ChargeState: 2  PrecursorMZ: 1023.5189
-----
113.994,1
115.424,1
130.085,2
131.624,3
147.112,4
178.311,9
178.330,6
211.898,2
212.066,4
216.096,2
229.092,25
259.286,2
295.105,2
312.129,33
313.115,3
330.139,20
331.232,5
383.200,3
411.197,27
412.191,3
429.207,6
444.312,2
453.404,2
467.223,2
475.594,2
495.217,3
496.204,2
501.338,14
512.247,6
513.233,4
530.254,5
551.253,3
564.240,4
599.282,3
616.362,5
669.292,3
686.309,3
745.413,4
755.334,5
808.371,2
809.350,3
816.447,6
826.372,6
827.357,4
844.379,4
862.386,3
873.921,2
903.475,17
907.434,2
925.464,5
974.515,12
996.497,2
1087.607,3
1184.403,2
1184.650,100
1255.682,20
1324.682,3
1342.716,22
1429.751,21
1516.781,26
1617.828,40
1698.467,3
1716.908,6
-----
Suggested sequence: NNTVTSSSAPLASAEDGLALK [very strong, 99%]
Modified residues: none
Formula: C85H144N24O34
Calculated monoisotopic mass: 2045.0277 Da
Precursor error: -2.2 ppm
Bond coverage: 18 of 20
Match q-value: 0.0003
Neutral mass: 2045.023 Da
Residues the ladder does not order: A19-L20
Annotation:
| m/z | ion |
|---|---|
| 130.085 | y1-NH3 |
| 147.112 | y1 |
| 212.066 | b2-NH3 |
| 216.096 | NT internal |
| 229.092 | b2 |
| 312.129 | b3-H2O |
| 313.115 | b3-NH3 |
| 330.139 | b3 |
| 331.232 | y3 |
| 411.197 | b4-H2O |
| 429.207 | b4 |
| 444.312 | y4 |
| 501.338 | y5 |
| 512.247 | b5-H2O |
| 513.233 | b5-NH3 |
| 530.254 | b5 |
| 599.282 | b6-H2O |
| 616.362 | y6 |
| 686.309 | b7-H2O |
| 745.413 | y7 |
| 816.447 | y8 |
| 844.379 | b9-H2O |
| 862.386 | b9 |
| 903.475 | y9 |
| 974.515 | y10 |
| 1087.607 | y11 |
| 1184.650 | y12 |
| 1255.682 | y13 |
| 1342.716 | y14 |
| 1429.751 | y15 |
| 1516.781 | y16 |
| 1617.828 | y17 |
| 1716.908 | y18 |

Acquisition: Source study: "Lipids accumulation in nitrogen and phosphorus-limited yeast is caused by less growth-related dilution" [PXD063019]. Species in the dataset: Yarrowia lipolytica and Rhodotorula toruloides. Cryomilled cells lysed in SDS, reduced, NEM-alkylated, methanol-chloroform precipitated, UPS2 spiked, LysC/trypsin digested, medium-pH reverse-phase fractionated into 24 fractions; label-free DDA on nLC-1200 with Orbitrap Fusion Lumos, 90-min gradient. The enzyme used for digestion was trypsin. Fragmentation by HCD.